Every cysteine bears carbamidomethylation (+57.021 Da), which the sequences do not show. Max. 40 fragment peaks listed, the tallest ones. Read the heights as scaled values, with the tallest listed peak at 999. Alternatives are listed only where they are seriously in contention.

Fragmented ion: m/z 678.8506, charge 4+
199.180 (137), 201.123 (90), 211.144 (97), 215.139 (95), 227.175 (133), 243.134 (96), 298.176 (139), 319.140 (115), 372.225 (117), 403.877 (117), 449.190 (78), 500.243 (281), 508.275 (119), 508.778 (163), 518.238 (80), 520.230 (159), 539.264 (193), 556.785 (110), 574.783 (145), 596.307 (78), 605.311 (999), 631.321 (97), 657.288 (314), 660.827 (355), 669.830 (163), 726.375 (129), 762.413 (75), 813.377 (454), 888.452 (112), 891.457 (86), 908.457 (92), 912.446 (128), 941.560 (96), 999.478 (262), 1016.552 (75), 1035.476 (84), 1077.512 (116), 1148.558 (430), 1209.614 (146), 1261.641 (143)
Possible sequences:
#1 LPDHVSLEEGALLEPLSVGVHACNR (0.99)
Precursor mass error: +1.2 ppm | Explained intensity: 85% | Bonds covered: 15 of 24 | Protein's organism: Nematostella vectensis | Order taken from the database: L1-P2, D3-L7, E9-G10, G19-V20, C23-R25
Explained peaks: internal-LL-CO 199.180, internal-SL 201.123, b2 211.144, internal-LE-CO 215.139, internal-LL 227.175, internal-LE 243.134, a3 298.176, y11^3 403.877, y3 449.190, y9^2 500.243, y4 520.230, b10^2 539.264, y10^2 556.785, b11^2 574.783, y11-H2O^2 596.307, y11^2 605.311, b12^2 631.321, y5 657.288, y12-H2O^2 660.827, y12^2 669.830, y13^2 726.375, b7 762.413, y7 813.377, b8 891.457, y8 912.446, y9 999.478, b10 1077.512, b11 1148.558, y11 1209.614, b12 1261.641

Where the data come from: The biological source of the sample is Nematostella vectensis. enzyme=trypsin. The spectra come from Q Exactive, and fragmentation was by HCD.